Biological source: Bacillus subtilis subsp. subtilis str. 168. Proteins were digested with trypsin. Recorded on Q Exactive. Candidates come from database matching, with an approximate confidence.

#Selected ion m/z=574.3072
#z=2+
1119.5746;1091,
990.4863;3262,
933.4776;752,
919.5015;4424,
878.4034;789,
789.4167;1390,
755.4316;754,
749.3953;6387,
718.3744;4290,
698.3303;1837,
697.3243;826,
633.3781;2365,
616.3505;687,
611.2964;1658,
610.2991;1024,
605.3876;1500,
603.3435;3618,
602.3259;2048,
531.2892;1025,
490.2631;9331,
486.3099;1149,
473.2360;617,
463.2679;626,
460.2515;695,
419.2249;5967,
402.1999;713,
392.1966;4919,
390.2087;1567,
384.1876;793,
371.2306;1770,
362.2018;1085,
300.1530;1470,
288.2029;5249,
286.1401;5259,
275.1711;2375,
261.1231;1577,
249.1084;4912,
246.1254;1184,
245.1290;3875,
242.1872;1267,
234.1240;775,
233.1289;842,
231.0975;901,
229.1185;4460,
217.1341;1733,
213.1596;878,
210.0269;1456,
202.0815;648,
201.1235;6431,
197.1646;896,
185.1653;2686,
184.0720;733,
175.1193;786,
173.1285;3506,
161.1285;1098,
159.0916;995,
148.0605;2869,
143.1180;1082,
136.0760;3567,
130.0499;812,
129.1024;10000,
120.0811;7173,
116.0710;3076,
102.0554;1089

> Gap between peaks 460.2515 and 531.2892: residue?
The residue mass of alanine (A) is 71.0371, which matches the gap of 71.0377.

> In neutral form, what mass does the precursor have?
The neutral mass is 1146.600 Da, from (m/z − 1.00728) × 2.

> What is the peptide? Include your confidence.
VEGIFAAGDIR
Probability correct: 99%

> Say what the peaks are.
102.0554 -> immonium E, 120.0811 -> immonium F, 175.1193 -> y1, 201.1235 -> a2, 229.1185 -> b2, 286.1401 -> b3, 288.2029 -> y2, 300.1530 -> EGI internal, 460.2515 -> y4, 531.2892 -> y5, 602.3259 -> y6, 749.3953 -> y7, 919.5015 -> y9

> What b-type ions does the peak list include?
b2 and b3.

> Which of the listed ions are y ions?
y1, y2, y4, y5, y6, y7 and y9.